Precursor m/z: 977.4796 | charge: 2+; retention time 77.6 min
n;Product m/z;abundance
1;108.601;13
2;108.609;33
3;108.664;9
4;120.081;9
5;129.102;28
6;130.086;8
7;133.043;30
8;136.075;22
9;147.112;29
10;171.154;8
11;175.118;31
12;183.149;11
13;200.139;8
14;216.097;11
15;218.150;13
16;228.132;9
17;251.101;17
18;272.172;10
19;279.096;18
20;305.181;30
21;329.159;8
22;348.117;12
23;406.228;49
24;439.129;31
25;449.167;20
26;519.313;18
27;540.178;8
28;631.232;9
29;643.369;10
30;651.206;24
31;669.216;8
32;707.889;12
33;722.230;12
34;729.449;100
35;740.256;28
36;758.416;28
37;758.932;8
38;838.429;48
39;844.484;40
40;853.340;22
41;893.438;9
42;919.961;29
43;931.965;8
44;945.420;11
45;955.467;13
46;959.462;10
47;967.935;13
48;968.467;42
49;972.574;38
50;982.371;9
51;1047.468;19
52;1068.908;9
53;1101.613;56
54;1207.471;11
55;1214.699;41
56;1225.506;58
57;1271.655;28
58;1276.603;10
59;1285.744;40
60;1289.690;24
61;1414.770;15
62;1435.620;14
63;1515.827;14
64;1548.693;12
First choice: DYC[Carbamidomethyl]TEALEKDPLLTSAK [99%]
Modified residues: carbamidomethylation on C3 | Intensity explained: 72% | Bonds covered: 15 of 16 | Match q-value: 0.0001 | Protein's organism: Marchantia polymorpha | Residues the ladder does not order: P11-L12
Fragment annotation: 729.45 y7, 1225.51 b10, 1101.61 y10, 406.23 y4, 838.43 y15²⁺, 968.47 precursor-H2O²⁺, 1214.70 y11, 844.48 y8, 1285.74 y12, 972.57 y9, 439.13 b3, 133.04 imm(C(cam)), 305.18 y3, 147.11 y1, 919.96 y16²⁺, 740.26 b6, 129.10 y1-H2O, 758.42 y14²⁺, 651.21 b5-H2O, 853.34 b7, 136.08 imm(Y), 519.31 y5, 279.10 b2, 251.10 a2, 1414.77 y13, 1435.62 b12, 1515.83 y14, 218.15 y2, 707.89 y13²⁺, 643.37 y12²⁺, 982.37 b8, 130.09 y1-NH3, 200.14 y2-H2O, 669.22 b5, 540.18 b4

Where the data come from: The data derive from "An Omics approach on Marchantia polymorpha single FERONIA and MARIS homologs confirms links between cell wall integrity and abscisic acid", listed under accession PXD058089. Derived from Marchantia polymorpha. Conditions of this sample: run type: fraction series; material: thallus with rhizoids; pooled conditions: Tak-1, Tak-2, Mpfer-1, Mpmri-1; extract: strong cation exchange fractionation; fraction: SCX fraction 6. Digestion enzyme: trypsin. Acquired on Q Exactive Plus with HCD.